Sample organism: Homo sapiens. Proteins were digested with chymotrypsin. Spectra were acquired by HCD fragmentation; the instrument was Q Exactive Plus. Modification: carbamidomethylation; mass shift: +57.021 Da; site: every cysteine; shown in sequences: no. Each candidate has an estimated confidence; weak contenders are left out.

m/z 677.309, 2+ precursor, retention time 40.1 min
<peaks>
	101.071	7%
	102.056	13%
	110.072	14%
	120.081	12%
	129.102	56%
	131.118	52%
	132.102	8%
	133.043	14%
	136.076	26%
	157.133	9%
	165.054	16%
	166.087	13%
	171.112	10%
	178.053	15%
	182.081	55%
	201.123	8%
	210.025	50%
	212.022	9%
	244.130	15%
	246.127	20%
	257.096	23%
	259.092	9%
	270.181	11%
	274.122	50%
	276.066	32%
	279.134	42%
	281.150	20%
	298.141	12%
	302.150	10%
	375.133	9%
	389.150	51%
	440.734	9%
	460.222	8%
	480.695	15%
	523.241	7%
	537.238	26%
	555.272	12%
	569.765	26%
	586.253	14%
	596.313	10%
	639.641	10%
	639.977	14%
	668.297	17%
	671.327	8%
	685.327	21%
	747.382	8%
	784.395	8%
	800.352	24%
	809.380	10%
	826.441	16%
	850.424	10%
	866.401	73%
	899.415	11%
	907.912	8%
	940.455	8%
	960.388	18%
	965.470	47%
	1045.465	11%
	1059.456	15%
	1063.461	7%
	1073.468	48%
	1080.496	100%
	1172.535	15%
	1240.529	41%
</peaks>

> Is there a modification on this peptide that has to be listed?
No, nothing to report.

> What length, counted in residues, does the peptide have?
11 residues in total.

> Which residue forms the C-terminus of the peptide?
Tyrosine, written Y.

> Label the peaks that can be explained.
102.056 immonium E | 133.043 immonium C(cam) | 136.076 immonium Y | 182.081 y1 | 246.127 a2 | 259.092 internal-EE | 274.122 b2 | 276.066 internal-CD | 281.150 y2 | 375.133 internal-CDV | 389.150 b3 | 537.238 b9++ | 668.297 precursor-H2O++ | 809.380 y6 | 866.401 y7 | 965.470 y8 | 1063.461 y9-NH3 | 1073.468 b9 | 1080.496 y9 | 1172.535 b10 | 1240.529 y10

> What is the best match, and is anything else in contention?
  ICDVGNREEVY (secure, 99%)

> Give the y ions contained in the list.
y1, y2, y6, y7, y8, y9 and y10.

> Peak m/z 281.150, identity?
That's y2 at m/z 281.150, in other words the last 2 residues (VY), charge 1+.

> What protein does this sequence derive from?
Short-chain dehydrogenase/reductase 3 (DHRS3, O75911), residues 94 to 104.